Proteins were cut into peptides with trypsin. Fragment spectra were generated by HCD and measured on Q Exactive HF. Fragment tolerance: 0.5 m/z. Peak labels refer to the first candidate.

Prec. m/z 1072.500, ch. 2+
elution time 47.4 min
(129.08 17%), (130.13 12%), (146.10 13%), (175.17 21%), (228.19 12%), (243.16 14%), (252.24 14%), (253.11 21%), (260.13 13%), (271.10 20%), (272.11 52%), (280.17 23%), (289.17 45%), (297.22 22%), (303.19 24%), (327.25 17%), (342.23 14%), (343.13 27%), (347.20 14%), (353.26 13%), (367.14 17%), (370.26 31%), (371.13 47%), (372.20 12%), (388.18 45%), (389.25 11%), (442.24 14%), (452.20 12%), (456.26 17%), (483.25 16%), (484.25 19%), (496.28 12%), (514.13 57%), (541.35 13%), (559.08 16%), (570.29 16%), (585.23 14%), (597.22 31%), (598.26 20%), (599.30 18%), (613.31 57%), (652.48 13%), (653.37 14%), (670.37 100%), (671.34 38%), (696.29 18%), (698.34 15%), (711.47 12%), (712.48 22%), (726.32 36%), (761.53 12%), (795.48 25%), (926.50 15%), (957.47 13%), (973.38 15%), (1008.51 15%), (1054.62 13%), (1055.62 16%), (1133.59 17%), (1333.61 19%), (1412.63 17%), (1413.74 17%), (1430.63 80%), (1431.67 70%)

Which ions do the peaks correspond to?
175.17 y1 +R; 303.19 y2 +K; 670.37 y5 +HTE; 973.38 y8 +GMD; 1133.59 y9 +C[Carbamidomethyl]; 1333.61 y11 +SL; 1430.63 y12 +P; 1008.51 y17²⁺; 289.17 b2 +QC[Carbamidomethyl]; 388.18 b3 +V; 653.37 y5-NH3; 1412.63 y12-H2O; 271.10 b2-H2O; 272.11 b2-NH3; 370.26 b3-H2O; 371.13 b3-NH3; 483.25 b4-H2O; 484.25 b4-NH3; 597.22 b5-H2O; 696.29 b6-H2O; 372.20 b3-NH3 iso1; 389.25 b3 iso1; 671.34 y5 iso1; 1413.74 y12-H2O iso1; 1431.67 y12 iso1

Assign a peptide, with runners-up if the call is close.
{"QC[Carbamidomethyl]VINVPSLC[Carbamidomethyl]GMDHTEKR": "99%"}

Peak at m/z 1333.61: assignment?
m/z 1333.61 is identified as y11, representing the last 11 residues (SLCGMDHTEKR), charge 1+.

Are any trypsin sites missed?
The chain stayed uncut after K17, which makes 1.

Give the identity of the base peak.
The signal at m/z 670.37 corresponds to y5, namely the last 5 residues (HTEKR), charge 1+.